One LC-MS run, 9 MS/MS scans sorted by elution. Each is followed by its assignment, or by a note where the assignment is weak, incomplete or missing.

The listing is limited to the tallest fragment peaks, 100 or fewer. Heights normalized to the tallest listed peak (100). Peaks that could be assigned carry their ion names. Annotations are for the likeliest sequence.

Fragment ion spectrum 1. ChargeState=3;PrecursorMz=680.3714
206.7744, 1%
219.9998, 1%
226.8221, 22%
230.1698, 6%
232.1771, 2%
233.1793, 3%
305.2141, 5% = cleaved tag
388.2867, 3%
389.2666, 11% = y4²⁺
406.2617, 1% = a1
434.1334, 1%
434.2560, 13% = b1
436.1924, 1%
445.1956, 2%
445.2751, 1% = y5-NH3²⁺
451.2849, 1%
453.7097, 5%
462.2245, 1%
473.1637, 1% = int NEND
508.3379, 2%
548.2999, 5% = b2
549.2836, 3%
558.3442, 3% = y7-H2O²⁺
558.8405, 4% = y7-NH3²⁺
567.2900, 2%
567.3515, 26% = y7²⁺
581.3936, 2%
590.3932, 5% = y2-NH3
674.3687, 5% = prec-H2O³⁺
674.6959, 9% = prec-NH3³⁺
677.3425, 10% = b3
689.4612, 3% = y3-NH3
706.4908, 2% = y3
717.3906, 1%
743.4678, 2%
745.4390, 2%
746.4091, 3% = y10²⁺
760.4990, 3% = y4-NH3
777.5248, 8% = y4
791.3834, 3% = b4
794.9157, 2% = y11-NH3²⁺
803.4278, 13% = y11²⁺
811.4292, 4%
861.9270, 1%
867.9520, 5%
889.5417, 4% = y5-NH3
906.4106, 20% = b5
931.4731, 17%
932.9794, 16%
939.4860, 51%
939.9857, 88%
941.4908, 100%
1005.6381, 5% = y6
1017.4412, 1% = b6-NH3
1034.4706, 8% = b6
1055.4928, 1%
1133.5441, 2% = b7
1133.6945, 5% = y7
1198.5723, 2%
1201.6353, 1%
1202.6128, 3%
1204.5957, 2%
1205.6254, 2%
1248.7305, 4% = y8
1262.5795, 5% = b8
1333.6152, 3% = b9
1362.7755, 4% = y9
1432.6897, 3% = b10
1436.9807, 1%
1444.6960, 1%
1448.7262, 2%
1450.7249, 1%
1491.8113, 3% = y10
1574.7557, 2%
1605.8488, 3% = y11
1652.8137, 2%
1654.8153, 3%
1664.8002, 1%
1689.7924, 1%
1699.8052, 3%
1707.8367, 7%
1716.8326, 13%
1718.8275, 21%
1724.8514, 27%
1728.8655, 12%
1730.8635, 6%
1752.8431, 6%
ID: (tmtpro)-ENENDQVEAVK(tmtpro)R
Confidence: 99%
Mods: a TMTpro tag on the N-terminus and a TMTpro tag on K11; Observed mass: 2038.092 Da

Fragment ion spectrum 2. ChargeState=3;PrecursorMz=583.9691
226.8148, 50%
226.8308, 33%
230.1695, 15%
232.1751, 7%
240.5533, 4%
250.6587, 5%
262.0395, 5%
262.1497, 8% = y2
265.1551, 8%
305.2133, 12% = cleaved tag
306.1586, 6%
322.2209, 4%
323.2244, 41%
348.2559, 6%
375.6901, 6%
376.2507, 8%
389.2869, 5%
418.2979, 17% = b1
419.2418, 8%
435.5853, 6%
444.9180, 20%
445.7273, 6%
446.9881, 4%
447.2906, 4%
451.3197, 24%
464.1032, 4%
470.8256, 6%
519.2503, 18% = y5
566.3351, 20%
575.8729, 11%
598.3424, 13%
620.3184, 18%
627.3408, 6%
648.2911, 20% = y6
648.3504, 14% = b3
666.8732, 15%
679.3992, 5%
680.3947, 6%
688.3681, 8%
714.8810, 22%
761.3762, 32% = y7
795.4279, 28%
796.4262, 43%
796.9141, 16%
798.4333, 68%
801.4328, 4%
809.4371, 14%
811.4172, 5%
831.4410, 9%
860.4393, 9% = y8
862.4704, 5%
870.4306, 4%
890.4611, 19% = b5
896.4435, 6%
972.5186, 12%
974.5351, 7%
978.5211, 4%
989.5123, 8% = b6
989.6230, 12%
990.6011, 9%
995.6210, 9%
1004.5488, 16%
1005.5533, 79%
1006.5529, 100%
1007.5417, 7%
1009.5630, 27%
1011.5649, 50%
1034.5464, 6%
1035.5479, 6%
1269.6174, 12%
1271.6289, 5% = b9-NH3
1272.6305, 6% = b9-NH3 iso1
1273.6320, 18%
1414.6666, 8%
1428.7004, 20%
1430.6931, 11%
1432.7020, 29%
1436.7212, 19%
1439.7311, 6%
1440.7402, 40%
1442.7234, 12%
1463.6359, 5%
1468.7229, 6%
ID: (tmtpro)-IN(deam)DNQVIEGAESR
Confidence: 85%
Mods: a TMTpro tag on the N-terminus and deamidation on N2; Observed mass: 1748.885 Da

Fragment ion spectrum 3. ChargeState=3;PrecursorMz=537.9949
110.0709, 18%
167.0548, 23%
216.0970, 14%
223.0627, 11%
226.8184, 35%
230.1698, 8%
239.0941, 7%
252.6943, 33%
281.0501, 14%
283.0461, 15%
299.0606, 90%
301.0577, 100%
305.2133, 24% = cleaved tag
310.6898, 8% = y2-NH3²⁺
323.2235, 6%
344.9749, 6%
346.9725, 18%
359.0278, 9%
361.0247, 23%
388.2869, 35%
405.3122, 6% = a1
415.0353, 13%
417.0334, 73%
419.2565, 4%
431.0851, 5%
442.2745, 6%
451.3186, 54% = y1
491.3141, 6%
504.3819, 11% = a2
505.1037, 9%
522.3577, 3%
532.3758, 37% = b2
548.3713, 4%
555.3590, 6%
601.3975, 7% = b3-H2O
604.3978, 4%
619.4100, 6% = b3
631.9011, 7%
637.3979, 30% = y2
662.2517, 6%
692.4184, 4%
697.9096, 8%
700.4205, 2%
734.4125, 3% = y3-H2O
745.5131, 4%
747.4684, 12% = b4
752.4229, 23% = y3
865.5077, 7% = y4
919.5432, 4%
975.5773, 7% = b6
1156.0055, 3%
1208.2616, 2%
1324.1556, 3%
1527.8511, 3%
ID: K(tmtpro)VSQLDWK(tmtpro)
Confidence: 95%
Mods: a TMTpro tag on K1 and a TMTpro tag on K8; Observed mass: 1610.963 Da

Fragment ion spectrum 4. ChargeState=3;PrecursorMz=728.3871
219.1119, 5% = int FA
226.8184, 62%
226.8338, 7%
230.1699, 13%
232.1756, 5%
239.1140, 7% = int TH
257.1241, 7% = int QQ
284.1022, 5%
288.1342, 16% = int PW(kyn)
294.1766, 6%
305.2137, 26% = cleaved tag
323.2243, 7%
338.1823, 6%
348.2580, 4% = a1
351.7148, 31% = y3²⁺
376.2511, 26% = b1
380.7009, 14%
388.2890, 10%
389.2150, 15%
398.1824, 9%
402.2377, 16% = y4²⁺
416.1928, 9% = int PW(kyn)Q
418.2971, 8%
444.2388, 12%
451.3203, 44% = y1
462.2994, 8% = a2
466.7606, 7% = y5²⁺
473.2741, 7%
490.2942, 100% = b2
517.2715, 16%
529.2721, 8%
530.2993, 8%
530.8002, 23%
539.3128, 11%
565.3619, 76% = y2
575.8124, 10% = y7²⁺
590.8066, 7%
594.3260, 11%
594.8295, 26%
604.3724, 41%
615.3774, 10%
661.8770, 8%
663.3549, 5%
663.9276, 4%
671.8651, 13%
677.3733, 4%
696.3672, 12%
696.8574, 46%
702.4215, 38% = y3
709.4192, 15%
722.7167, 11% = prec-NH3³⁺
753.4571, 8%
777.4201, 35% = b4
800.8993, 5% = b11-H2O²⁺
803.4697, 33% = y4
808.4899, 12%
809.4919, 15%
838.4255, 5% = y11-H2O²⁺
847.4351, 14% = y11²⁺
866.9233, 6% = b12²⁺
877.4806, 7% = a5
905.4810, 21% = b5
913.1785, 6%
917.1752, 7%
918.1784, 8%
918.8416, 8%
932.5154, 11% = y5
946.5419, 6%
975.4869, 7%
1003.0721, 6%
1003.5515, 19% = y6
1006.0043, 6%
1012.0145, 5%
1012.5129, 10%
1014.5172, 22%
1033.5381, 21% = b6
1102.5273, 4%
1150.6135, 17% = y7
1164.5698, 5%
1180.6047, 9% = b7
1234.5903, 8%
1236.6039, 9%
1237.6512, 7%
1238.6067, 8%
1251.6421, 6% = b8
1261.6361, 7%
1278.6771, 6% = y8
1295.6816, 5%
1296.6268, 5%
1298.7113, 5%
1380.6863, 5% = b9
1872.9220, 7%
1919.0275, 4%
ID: (tmtpro)-ANPW(kyn)QQFAETHNK(tmtpro)
Confidence: 90%
Mods: a TMTpro tag on the N-terminus, oxidation to kynurenine on W4 and a TMTpro tag on K13; Observed mass: 2182.139 Da

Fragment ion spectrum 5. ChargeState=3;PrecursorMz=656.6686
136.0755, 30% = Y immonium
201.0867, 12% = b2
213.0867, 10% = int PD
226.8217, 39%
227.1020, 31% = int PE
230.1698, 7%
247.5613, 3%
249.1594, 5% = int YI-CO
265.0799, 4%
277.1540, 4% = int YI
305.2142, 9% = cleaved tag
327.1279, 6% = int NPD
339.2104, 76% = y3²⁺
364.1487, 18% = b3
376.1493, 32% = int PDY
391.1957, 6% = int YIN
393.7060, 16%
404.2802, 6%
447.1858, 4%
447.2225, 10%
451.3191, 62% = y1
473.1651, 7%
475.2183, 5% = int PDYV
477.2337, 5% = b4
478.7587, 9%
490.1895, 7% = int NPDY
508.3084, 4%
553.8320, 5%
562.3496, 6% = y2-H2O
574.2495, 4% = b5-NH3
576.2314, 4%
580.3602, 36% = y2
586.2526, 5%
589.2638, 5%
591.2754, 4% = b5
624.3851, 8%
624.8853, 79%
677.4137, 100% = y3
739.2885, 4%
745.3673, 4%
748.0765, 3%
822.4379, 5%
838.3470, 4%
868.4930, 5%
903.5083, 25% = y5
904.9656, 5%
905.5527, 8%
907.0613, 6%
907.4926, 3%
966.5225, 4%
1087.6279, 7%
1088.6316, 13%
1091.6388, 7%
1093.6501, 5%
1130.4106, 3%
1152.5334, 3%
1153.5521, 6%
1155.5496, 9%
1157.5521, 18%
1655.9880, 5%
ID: AEYINPDYVPEPEK(tmtpro)
Confidence: 99%
Mods: a TMTpro tag on K14; Species: Bdellovibrio bacteriovorus; Observed mass: 1966.984 Da

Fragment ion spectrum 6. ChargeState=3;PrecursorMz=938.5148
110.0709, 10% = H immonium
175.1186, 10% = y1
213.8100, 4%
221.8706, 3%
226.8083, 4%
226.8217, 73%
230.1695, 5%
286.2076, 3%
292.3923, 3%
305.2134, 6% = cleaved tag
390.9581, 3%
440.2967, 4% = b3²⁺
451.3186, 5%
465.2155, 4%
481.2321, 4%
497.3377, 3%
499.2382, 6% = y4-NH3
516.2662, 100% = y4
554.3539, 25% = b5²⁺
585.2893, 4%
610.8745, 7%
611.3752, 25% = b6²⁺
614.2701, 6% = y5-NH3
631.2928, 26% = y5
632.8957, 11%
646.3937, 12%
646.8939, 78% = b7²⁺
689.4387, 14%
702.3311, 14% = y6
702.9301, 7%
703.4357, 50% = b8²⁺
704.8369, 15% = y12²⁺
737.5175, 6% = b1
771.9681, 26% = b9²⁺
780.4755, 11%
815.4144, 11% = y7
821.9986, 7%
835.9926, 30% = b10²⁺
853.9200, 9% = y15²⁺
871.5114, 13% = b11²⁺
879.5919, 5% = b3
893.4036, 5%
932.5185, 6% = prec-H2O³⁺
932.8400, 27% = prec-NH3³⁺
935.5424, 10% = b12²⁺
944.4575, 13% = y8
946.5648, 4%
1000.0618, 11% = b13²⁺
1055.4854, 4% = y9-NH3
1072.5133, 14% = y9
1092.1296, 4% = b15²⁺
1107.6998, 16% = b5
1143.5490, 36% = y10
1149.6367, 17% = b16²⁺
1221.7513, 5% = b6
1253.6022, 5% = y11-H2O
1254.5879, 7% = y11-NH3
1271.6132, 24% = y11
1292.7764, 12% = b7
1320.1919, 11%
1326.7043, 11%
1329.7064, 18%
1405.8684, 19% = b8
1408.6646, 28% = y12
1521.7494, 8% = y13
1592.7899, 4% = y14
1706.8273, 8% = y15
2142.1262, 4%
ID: (tmtpro)-K(tmtpro)AAIDNAIHQAQELAN(deam)GFHR
Confidence: 99%
Mods: a TMTpro tag on the N-terminus, a TMTpro tag on K1 and deamidation on N16; Observed mass: 2812.523 Da

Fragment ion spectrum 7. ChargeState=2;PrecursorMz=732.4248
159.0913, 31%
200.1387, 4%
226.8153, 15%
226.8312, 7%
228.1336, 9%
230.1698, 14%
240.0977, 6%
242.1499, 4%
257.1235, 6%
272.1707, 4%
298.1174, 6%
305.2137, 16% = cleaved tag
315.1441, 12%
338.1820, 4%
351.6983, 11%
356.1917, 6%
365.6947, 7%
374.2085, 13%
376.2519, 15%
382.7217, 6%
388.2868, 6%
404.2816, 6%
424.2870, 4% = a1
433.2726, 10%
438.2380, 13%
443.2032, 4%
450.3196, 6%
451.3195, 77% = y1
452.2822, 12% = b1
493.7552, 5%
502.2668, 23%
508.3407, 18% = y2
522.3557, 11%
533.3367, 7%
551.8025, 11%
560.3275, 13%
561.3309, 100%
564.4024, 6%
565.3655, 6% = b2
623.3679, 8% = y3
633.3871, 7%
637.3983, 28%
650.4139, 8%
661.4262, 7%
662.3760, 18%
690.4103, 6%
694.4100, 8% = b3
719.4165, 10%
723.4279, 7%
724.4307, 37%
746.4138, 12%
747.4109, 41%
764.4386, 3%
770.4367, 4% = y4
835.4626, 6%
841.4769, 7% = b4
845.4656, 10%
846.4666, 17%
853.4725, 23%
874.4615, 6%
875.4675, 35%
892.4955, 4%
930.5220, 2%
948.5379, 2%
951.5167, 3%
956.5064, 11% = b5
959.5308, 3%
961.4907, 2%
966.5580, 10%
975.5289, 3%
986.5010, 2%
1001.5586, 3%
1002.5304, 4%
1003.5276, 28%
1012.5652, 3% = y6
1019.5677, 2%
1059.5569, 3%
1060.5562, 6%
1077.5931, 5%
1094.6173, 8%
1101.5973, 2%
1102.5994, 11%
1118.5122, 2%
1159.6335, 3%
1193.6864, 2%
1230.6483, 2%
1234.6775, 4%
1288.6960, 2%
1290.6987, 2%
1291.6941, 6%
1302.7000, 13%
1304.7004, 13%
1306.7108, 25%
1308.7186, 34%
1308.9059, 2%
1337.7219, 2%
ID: (tmtpro)-FIEFN(deam)GK(tmtpro)
Confidence: 99%
Mods: a TMTpro tag on the N-terminus, deamidation on N5 and a TMTpro tag on K7; Species: Bdellovibrio bacteriovorus; Observed mass: 1462.835 Da

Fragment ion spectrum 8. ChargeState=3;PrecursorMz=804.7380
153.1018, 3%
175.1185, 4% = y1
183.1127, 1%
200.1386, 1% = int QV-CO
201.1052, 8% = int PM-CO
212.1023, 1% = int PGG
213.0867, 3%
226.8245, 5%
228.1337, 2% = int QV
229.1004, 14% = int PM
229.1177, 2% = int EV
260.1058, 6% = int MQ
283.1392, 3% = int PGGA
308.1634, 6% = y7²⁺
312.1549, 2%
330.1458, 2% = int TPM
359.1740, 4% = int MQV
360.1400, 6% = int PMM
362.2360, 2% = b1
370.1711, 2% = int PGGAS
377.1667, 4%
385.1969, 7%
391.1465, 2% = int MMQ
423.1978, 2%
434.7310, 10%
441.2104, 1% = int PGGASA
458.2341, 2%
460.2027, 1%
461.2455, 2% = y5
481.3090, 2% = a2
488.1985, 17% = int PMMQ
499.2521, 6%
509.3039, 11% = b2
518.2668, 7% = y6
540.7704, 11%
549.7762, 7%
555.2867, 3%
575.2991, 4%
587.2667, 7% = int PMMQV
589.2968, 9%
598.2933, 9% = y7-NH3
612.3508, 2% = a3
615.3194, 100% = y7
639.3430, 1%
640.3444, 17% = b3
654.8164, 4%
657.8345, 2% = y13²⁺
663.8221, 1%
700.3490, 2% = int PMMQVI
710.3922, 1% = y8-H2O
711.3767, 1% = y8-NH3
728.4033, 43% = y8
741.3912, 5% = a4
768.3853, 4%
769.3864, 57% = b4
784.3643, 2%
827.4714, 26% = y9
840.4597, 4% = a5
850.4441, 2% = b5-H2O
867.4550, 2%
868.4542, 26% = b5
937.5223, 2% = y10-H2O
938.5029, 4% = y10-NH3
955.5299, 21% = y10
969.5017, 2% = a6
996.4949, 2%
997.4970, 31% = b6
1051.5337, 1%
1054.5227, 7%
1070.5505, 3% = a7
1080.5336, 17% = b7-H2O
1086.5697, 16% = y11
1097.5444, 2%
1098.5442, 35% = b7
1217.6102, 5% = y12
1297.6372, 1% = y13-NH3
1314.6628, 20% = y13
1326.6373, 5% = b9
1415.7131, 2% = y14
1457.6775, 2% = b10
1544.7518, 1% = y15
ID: (tmtpro)-GFMEVETPMMQVIPGGASAR
Confidence: 99%
Mods: a TMTpro tag on the N-terminus; Observed mass: 2411.192 Da

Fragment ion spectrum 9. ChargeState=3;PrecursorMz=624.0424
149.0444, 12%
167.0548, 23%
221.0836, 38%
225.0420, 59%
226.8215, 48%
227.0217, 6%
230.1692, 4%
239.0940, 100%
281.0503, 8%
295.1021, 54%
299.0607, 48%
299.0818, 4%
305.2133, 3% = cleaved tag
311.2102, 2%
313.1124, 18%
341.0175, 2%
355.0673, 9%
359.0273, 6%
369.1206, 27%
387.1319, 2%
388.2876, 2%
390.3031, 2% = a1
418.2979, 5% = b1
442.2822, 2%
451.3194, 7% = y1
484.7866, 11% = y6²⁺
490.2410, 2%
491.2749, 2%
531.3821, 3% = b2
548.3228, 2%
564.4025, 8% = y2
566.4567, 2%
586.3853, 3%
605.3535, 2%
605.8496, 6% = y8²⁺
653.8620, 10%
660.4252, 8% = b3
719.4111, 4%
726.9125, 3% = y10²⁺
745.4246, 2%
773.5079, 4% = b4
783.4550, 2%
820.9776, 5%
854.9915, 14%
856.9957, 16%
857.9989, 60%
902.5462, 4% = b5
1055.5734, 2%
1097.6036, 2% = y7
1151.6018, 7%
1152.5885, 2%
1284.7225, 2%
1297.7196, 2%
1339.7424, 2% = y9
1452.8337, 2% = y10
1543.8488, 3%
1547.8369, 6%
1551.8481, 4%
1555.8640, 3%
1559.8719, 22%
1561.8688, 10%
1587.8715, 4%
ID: (tmtpro)-ILEIEGLPDLK(tmtpro) plus a sodium ion in place of a proton (+21.982 Da), site not determined
Confidence: 40%
Observed mass: 1869.105 Da

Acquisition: Enzyme: trypsin. What were the spectra measured on? Orbitrap Fusion Lumos.